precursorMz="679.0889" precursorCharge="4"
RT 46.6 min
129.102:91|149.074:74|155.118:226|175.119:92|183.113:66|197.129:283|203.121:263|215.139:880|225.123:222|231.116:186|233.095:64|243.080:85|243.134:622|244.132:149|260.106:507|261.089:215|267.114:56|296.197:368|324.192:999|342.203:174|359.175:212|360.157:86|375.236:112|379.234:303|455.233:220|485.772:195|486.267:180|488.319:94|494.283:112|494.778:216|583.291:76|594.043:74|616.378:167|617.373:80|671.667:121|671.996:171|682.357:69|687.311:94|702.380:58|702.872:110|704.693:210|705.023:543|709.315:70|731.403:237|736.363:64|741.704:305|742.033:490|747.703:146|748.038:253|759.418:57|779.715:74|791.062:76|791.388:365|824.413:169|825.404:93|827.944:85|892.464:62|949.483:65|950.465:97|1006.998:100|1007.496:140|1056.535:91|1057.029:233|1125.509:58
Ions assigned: 175.119 (y1), 375.236 (y3), 488.319 (y4), 616.378 (y5), 731.403 (y6), 494.778 (y8^2), 702.872 (y12^2), 759.418 (y13^2), 827.944 (y14^2), 892.464 (y15^2), 1007.496 (y17^2), 671.996 (y17^3), 1057.029 (y18^2), 705.023 (y18^3), 747.703 (y19^3), 791.388 (y20^3), 824.413 (y21^3), 243.134 (b2), 342.203 (b3), 485.772 (y8-H2O^2), 486.267 (y8-NH3^2), 225.123 (b2-H2O), 324.192 (b3-H2O), 455.233 (b4-H2O), 583.291 (b5-H2O), 682.357 (b6-H2O), 215.139 (a2), 203.121 (int(VM-CO)), 231.116 (int(VM)), 244.132 (int(KD)), 260.106 (int(MQ)), 359.175 (int(VMQ)), 748.038 (y19^3 M+1)
Possible sequences:
1. ELVMQVDDEHLSLTDQ[+0.9840]KDQLSLR: confident, 98%
Modified residues: deamidation on Q16
Theoretical neutral mass: 2712.3276 Da
Precursor error: -0.4 ppm
Bonds covered: 15 of 22
Protein: Cingulin-like protein 1 (CGNL1, Q0VF96)
Position in protein: 1185-1207
Neutral mass: 2712.326 Da

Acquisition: Source organism: Homo sapiens. The peptides come from proteins digested with trypsin. Frag. method: HCD.